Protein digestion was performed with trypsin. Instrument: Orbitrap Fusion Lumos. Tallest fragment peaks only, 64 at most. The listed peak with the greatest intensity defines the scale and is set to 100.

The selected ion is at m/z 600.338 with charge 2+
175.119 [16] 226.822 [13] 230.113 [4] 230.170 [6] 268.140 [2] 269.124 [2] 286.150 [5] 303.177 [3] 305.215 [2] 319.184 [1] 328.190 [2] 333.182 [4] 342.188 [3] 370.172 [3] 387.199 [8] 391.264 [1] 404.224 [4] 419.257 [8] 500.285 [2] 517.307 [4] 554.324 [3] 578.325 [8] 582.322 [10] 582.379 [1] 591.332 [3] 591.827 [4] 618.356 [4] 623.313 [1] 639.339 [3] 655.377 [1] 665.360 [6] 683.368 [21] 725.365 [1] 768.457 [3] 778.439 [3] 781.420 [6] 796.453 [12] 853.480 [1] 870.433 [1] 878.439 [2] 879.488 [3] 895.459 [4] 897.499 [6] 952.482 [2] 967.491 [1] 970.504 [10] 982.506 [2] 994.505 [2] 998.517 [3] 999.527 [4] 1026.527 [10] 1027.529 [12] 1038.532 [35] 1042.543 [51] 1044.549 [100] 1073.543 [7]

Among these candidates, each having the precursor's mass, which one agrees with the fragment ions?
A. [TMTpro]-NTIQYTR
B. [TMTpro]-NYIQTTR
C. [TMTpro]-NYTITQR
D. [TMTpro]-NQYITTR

It's C: [TMTpro]-NYTITQR. Matched b and y ions: 3 for A, 5 for B, 11 for C and 3 for D.

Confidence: 99%
Interpreted peaks:
  175.119 y1+
  286.150 y2-NH3+
  303.177 y2+
  305.215 intact tag
  387.199 y3-NH3+
  391.264 a1+
  404.224 y3+
  419.257 b1+
  500.285 y4-NH3+
  517.307 y4+
  554.324 a2+
  582.322 b2+
  591.332 prec-H2O++
  591.827 prec-NH3++
  618.356 y5+
  655.377 a3+
  665.360 b3-H2O+
  683.368 b3+
  768.457 a4+
  778.439 b4-H2O+
  781.420 y6+
  796.453 b4+
  879.488 b5-H2O+
  897.499 b5+